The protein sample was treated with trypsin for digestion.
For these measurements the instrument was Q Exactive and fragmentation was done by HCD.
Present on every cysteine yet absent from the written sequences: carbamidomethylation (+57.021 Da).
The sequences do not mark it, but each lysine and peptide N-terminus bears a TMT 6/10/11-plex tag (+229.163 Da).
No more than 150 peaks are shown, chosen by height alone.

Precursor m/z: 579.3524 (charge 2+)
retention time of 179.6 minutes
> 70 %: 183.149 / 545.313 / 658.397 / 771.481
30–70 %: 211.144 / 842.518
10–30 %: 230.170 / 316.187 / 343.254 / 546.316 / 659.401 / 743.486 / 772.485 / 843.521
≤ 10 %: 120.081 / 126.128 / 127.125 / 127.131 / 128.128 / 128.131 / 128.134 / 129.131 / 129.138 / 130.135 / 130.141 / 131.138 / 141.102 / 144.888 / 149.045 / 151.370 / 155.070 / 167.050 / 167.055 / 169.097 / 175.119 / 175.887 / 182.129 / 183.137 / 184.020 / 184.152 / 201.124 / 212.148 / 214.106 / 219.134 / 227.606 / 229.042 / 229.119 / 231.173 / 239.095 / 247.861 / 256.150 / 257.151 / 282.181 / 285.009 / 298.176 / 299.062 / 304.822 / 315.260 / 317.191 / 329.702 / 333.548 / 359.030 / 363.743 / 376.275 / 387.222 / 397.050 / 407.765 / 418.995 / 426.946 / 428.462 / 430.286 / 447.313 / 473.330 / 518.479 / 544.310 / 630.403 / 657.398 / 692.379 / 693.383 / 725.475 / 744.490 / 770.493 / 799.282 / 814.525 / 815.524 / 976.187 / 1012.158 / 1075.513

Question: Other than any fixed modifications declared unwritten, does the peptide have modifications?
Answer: Modifications to report: none.

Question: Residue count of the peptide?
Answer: It has 9 residues.

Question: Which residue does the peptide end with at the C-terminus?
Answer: Serine (S).

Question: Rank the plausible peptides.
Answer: LSDLLAPIS
Reliability: almost certain
Next best: none found

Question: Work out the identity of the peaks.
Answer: 126.128 tag reporter, 127.125 tag reporter, 127.131 tag reporter, 128.128 tag reporter, 128.131 tag reporter, 128.134 tag reporter, 129.131 tag reporter, 129.138 tag reporter, 130.135 tag reporter, 130.141 tag reporter, 131.138 tag reporter, 141.102 internal-AP-CO, 169.097 internal-AP, 183.149 internal-PI-CO, 184.152 internal-PI-CO isotope, 201.124 y2-H2O, 211.144 internal-PI, 212.148 internal-PI isotope, 219.134 y2, 229.119 internal-DL, 230.170 whole tag, 231.173 whole tag isotope, 282.181 internal-LAP, 298.176 y3-H2O, 315.260 a1, 316.187 y3, 317.191 y3 isotope, 343.254 b1, 387.222 y4, 430.286 b2, 545.313 b3, 546.316 b3 isotope, 630.403 a4, 658.397 b4, 659.401 b4 isotope, 743.486 a5, 744.490 a5 isotope, 771.481 b5, 772.485 b5 isotope, 814.525 a6, 815.524 a6 isotope, 842.518 b6, 843.521 b6 isotope

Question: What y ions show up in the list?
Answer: y2, y3 and y4.